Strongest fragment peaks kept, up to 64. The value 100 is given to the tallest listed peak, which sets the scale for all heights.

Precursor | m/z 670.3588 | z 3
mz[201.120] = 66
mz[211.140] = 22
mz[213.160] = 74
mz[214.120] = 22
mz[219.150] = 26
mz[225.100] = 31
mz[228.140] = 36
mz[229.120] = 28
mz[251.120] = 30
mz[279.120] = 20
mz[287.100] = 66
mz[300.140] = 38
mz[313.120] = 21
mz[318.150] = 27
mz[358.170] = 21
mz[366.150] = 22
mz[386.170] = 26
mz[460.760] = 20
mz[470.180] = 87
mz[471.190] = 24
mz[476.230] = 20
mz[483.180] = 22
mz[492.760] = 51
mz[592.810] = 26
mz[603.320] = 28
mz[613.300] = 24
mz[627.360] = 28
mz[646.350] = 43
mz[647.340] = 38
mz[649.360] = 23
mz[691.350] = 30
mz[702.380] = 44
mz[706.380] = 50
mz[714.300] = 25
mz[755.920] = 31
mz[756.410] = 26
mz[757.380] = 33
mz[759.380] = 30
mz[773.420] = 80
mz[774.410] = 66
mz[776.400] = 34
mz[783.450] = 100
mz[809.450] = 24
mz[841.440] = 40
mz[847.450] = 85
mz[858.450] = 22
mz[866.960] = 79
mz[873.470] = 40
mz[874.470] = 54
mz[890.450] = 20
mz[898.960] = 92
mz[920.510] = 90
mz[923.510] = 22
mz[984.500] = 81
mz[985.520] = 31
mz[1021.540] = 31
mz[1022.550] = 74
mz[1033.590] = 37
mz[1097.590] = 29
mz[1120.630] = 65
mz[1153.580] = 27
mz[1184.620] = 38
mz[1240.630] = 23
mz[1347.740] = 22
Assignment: VLDGNVNLSLHGVAM[Oxidation]NAIR (confident, 99%)
PTMs: oxidation on M15
Calculated monoisotopic mass: 2008.0524 Da
Share of listed intensity explained: 48%
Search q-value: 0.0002
From protein: Peroxisomal acyl-coenzyme A oxidase 2 (Acox2, P97562)
Location: 109-127
Measured neutral mass: 2008.055 Da
Identified fragments: 213.160 (b2), 287.100 (int(DGN)), 318.150 (int(VAM[Oxidation])), 386.170 (int(DGNV)), 460.760 (y9-CH4SO++), 492.760 (y9++), 592.810 (y11++), 627.360 (y6-CH4SO), 649.360 (y12++), 691.350 (y6), 706.380 (y13++), 755.920 (y14++), 783.450 (y8-CH4SO), 809.450 (y16-CH4SO++), 841.440 (y16++), 847.450 (y8), 866.960 (y17-CH4SO++), 890.450 (y17-NH3++), 898.960 (y17++), 920.510 (y9-CH4SO), 984.500 (y9), 1033.590 (y10-CH4SO), 1097.590 (y10), 1120.630 (y11-CH4SO), 1184.620 (y11)

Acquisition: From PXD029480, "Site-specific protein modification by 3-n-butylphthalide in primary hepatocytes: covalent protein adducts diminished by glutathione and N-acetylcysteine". The specimen is from Rattus norvegicus. Primary rat hepatocyte proteins digested and analysed by LC-MS/MS on a Q Exactive HF-X to identify 3-OH-NBP-modified Cys, Lys and Ser sites. The protease here was trypsin. Acquisition instrument: Q Exactive HF-X.